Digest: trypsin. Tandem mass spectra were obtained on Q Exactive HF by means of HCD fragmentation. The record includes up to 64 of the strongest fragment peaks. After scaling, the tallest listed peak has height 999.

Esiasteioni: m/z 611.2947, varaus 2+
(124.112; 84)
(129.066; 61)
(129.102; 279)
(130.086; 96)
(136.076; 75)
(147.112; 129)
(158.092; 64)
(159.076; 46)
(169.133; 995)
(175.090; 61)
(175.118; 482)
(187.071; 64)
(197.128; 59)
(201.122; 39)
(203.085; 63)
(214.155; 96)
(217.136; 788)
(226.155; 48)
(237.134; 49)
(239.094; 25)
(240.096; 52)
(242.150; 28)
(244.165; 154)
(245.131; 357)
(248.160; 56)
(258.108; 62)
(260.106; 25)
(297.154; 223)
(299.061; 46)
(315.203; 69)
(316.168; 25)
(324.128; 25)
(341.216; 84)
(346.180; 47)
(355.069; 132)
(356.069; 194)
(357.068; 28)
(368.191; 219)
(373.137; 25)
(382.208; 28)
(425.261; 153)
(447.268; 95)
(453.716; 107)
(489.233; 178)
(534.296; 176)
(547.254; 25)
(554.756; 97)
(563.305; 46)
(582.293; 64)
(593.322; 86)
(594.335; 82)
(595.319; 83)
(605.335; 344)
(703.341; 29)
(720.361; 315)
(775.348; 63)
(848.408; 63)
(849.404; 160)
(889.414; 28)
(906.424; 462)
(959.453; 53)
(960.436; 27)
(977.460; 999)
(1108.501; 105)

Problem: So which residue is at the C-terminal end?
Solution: Arginine (R)

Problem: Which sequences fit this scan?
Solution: LMAGEDASGSKR
Assignment confidence: 99%

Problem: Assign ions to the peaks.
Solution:
129.066 → internal-AG
158.092 → y1-NH3
159.076 → internal-AS
175.090 → internal-MA-CO
175.118 → y1
187.071 → internal-GE
203.085 → internal-MA
217.136 → a2
240.096 → internal-AGE-H2O
245.131 → b2
258.108 → internal-AGE
260.106 → internal-MAG
316.168 → b3
447.268 → y4
453.716 → y9 2+
489.233 → y10 2+
534.296 → y5
554.756 → y11 2+
605.335 → y6
703.341 → y7-NH3
720.361 → y7
849.404 → y8
906.424 → y9
959.453 → y10-H2O
960.436 → y10-NH3
977.460 → y10
1108.501 → y11

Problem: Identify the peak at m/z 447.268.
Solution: Identity of m/z 447.268: y4 - the last 4 residues (GSKR), charge 1+.

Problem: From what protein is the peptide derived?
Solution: Zinc finger FYVE domain-containing protein 21 (Zfyve21, Q8VCM3), residues 201 to 212.

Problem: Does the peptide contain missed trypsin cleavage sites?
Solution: Yes, 1: after K11.

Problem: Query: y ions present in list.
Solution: y1, y4, y5, y6, y7, y8, y9, y10 and y11.